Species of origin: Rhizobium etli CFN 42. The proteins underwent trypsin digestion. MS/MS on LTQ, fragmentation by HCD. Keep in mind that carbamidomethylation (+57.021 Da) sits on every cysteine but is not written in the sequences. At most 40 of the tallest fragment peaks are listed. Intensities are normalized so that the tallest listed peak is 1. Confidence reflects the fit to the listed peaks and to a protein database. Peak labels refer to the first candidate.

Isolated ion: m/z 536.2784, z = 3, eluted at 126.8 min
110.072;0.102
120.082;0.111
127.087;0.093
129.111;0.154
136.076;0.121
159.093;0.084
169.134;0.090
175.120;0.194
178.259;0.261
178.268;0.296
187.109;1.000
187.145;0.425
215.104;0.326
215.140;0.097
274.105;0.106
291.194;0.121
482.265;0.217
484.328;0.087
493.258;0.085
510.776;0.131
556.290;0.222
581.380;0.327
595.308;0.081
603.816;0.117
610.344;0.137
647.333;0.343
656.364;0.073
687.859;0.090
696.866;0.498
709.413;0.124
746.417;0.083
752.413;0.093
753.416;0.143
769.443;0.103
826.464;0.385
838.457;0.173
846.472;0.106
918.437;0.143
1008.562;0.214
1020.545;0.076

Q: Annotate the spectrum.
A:
175.120	y1 +R
484.328	y4 +PVL
581.380	y5 +P
291.194	y5^2
769.443	y7 +GM
826.464	y8 +G
482.265	y9^2 +H
1020.545	y10 +G
510.776	y10^2
603.816	y11^2 +W
647.333	y12^2 +S
696.866	y13^2 +V
215.104	b2 +DV
752.413	y7-17
595.308	y11-17^2
687.859	y13-18^2
187.109	a2
110.072	immonium H
159.093	immonium W

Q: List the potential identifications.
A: DVVSWGHGGMPPVLR
Match confidence: high